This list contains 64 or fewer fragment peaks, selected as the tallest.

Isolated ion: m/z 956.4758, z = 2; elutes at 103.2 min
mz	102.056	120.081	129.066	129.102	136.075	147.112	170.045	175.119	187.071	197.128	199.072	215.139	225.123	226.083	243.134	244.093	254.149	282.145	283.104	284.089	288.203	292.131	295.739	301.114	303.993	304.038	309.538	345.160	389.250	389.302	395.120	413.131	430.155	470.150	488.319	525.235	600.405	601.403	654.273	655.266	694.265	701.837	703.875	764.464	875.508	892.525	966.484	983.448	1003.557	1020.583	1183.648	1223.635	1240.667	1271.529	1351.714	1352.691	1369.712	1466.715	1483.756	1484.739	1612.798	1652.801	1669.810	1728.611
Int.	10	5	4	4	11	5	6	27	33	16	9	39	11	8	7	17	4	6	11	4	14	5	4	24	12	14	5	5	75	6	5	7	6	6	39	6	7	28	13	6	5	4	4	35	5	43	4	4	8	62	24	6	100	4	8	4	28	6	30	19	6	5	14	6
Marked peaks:
  175.119 y1 +R
  288.203 y2 +I
  389.250 y3 +T
  488.319 y4 +V
  601.403 y5 +L
  764.464 y6 +Y
  892.525 y7 +Q
  1020.583 y8 +Q
  1183.648 y9 +Y
  1240.667 y10 +G
  1369.712 y11 +E
  1483.756 y12 +N
  1612.798 y13 +E
  1669.810 y14 +G
  243.134 b2 +EI
  1003.557 y8-17
  1223.635 y10-17
  1352.691 y11-17
  1466.715 y12-17
  1652.801 y14-17
  225.123 b2-18
  282.145 b3-18
  525.235 b5-18
  654.273 b6-18
  102.056 a1
  215.139 a2
  187.071 internal GE
  226.083 internal EN-18
  244.093 internal EN
  283.104 internal GEN-18
  292.131 internal YQ
  301.114 internal GEN
  430.155 internal GENE
  136.075 immonium Y
Proposed sequence: EIGENEGYQQYLVTIR (prob. 0.99)
Molecular formula: C84H130N22O29
Calculated monoisotopic mass: 1910.9374 Da
Explained intensity: 79%
Backbone bonds with an ion: 14 of 15
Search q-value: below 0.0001
Precursor neutral mass: 1910.937 Da
Residues whose order the peaks leave open: E1-I2

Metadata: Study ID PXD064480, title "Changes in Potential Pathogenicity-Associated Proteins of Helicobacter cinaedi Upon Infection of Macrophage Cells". This one is from Helicobacter cinaedi CCUG 18818 = ATCC BAA-847. The sample: strain: ATCC BAA-847. The proteins had been digested by trypsin. Note that the instrument was Q Exactive HF.